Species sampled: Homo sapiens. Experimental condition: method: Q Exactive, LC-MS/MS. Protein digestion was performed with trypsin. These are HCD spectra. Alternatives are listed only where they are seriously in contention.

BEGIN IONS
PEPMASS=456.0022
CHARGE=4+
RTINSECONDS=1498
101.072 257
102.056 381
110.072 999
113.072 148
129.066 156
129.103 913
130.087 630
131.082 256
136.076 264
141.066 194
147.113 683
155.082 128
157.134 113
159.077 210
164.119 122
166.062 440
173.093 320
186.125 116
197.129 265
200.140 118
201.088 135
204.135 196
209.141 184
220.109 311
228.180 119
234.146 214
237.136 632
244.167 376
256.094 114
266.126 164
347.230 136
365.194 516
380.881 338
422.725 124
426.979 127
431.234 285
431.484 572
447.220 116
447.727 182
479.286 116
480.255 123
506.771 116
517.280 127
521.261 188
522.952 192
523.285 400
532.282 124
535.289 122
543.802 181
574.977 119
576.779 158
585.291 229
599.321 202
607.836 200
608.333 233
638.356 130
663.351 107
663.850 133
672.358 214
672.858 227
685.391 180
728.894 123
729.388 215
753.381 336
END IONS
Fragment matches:
- imm. Q, 101.072
- imm. E, 102.056
- imm. H, 110.072
- y1-H2O, 129.103
- y1-NH3, 130.087
- y1, 147.113
- a2, 209.141
- b2, 237.136
- b3, 365.194
- y14(4+), 431.234
- y14(4+) 13C, 431.484
- y8(2+), 479.286
- b13(3+), 521.261
- y9-NH3(2+), 535.289
- y9(2+), 543.802
- y10-NH3(2+), 599.321
- y10(2+), 607.836
- y10(2+) 13C, 608.333
- y11-H2O(2+), 663.351
- y11-NH3(2+), 663.850
- y11(2+), 672.358
- y11(2+) 13C, 672.858
- y12(2+), 728.894
Likeliest peptide: VHQLEQEQARRDALK (high, 99%)
Modifications: none; Elemental formula: C76H129N27O25; Precursor error: +7.9 ppm; Intensity explained: 50%; Measured neutral mass: 1819.980 Da; Order not fixed by the main ion series: Q8-A13